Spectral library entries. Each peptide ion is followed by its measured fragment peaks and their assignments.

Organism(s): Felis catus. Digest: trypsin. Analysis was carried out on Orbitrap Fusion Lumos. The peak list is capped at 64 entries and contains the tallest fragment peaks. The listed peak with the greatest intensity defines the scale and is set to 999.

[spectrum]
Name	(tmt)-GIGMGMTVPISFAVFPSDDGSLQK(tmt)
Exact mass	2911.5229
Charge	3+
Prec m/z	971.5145
Peak m/z	intensity	ion
976.514	999	b8
1175.608	697	y9
877.445	391	b7
479.755	260
280.165	244	int TVP-H2O
761.472	219	y5
958.504	217	b8-H2O
859.435	214	b7-H2O
1322.678	188	y10
504.334	171	y2
376.275	170	y1
776.401	146	b6
178.238	127
1078.557	121	y8
183.149	120	int PI-CO
230.170	119	tag ion
948.515	114	a8
120.080	110	immonium F
430.222	106
1255.673	102	b11-H2O
1186.648	98	b10
211.144	98	int PI
876.494	92	y6
617.418	89	y3
588.310	89	y9 2+
298.175	85	int TVP
439.226	75
991.525	71	y7
516.282	68	int PISFA
427.234	64
704.449	61	y4
585.354	56
645.359	56	b5
975.513	55
833.420	49
1175.460	45
748.405	44	a6
399.236	41
849.450	41	a7
488.288	39
415.149	39	int PSDD
207.112	38	int SF-CO
349.723	37
445.245	36	int PISF
235.107	35	int SF
661.845	34	y10 2+
306.143	33	int SFA
1895.902	33
857.135	32
486.328	32
185.091	32	int PS
1966.108	32
323.746	31
622.351	31
1621.603	31
421.220	29
252.203	27
1322.497	27
838.869	27
589.161	26
409.476	26
676.092	26
531.466	26
240.913	25
P(correct): 99%

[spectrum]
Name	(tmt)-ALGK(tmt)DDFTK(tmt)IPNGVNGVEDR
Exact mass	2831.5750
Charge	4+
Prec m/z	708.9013
Peak m/z	intensity	ion
892.823	999
1056.505	555	y10
892.157	469
529.816	442	b6 2+
704.645	369	parent-NH3 4+
593.033	361	b10 3+
230.170	326	tag ion
886.821	326	b19 3+
175.119	312	y1
887.984	262	y14 2+
772.448	257	b16 3+
676.861	253
555.337	233	b9 3+
583.700	227
472.303	223	b5 2+
290.145	217	y2
704.399	183	parent-H2O 4+
663.397	182	b12 3+
868.478	175
715.428	152	b14 3+
810.983	149
694.921	146
1260.663	140
754.438	139
682.405	133	b13 3+
848.484	130	b18 3+
832.501	125	b9 2+
807.107	115	y18 3+
546.006	111
805.471	104	b17 3+
945.497	102	y15 2+
689.321	93	y6
796.981	91
799.793	84
844.798	81	y19 3+
845.405	81	y8
706.094	77
603.350	76	b7 2+
902.493	76
809.981	75
1261.689	73
697.896	72
1251.670	65
584.366	64
912.156	63
376.276	61
904.456	61
643.351	58
766.773	56
1274.650	56
1039.480	56	y10-NH3
575.281	53	y5
555.005	53
596.363	52
796.141	52
745.431	52
886.485	51
377.238	50
588.579	49
217.153	48
447.312	46
438.707	44
355.281	43
282.600	40
P(correct): 99%

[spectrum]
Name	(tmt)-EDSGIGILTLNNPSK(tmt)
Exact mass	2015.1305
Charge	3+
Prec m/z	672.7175
Peak m/z	intensity	ion
788.398	999	b6
560.362	756	y3
901.484	659	b7
948.487	648
230.170	645	tag ion
376.276	477	y1
686.392	460
136.076	343
178.238	327
120.081	277
320.679	243
557.349	243
726.470	226
1226.582	211
459.313	210
335.229	206
731.380	198	b5
795.451	198
463.308	195	y2
572.400	182
618.293	182	b4
110.071	167
363.740	167
642.438	162
458.279	162
713.474	159
833.463	158
873.487	147	a7
1097.599	144	b9-H2O
674.404	140	y4
587.335	134
1014.571	130	b8
613.387	129
1283.606	113
386.260	112
644.390	109
700.441	108
841.499	107
279.097	103
343.254	98
1111.546	95
669.451	94
474.240	88	b2
487.309	88
542.615	87
1556.700	87
695.459	86
1071.601	86
993.875	83
246.599	82
1526.957	81
406.196	79
468.476	79
286.702	79
352.041	78
220.468	75
297.140	75
183.150	71
175.120	71
341.297	70
134.764	68
186.610	66
408.349	66
398.108	65
P(correct): 99%